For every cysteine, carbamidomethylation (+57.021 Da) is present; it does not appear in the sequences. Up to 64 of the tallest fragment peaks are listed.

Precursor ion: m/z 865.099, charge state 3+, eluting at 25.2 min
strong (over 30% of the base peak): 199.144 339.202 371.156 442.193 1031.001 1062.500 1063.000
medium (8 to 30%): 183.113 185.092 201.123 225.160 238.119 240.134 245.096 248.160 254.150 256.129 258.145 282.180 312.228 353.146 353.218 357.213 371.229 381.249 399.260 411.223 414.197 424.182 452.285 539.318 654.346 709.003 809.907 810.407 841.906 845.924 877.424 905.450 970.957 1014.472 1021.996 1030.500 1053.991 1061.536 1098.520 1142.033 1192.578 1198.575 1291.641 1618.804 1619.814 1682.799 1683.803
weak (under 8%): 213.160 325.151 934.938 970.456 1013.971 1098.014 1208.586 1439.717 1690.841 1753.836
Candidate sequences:
- VVISAPSADAPM[+15.9949]FVMGVNHDKYTK (probable)
Modifications: oxidation on M12
Monoisotopic mass: 2592.2716 Da
Intensity explained: 69%
Bond coverage: 16 of 23
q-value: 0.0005
Source protein: Glyceraldehyde-3-phosphate dehydrogenase (Cthe_0137, A3DBP9)
Position in protein: 118-141
Precursor neutral mass: 2592.275 Da
Order not shown by the fragments: S7-A8, P11-F13, G16-V17, N18-H19, T23-K24
Ion assignments: [(199.144, "b2"), (1063.000, "y19++ 13C"), (371.156, "int. PSAD"), (1062.500, "y19++"), (1031.001, "y19-CH4SO++ 13C"), (442.193, "int. PSADA"), (1061.536, "y9"), (1030.500, "y19-CH4SO++"), (1683.803, "y14 13C"), (1619.814, "y14-CH4SO 13C"), (381.249, "b4-H2O"), (841.906, "y14++"), (877.424, "y15++"), (1192.578, "y10"), (1682.799, "y14"), (539.318, "y4"), (1618.804, "y14-CH4SO"), (411.223, "y3"), (238.119, "int. SAP-H2O"), (312.228, "b3"), (810.407, "y14-CH4SO++ 13C"), (905.450, "y7"), (1053.991, "y19-NH3++"), (1098.520, "y20++ 13C"), (1014.472, "y18++ 13C"), (248.160, "y2"), (256.129, "int. SAP"), (399.260, "b4"), (452.285, "b5-H2O"), (809.907, "y14-CH4SO++"), (654.346, "y5"), (1291.641, "y11"), (371.229, "int. VISA"), (934.938, "y16++"), (1013.971, "y18++"), (1098.014, "y20++"), (1753.836, "y15")]

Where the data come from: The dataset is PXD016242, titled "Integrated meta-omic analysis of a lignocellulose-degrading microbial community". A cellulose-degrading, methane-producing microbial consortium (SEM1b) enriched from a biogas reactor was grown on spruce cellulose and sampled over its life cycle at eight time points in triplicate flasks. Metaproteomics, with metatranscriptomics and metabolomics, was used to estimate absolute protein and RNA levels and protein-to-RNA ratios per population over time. Sample conditions: organism: SEM1b microbial consortium (Ruminiclostridium thermocellum, Coprothermobacter proteolyticus, Methanothermobacter thermautotrophicus and others); material: cells from culture; medium: spruce cellulose medium; time: 13 h. Proteolysis: trypsin. Mass spectrometer Q Exactive, fragmentation HCD.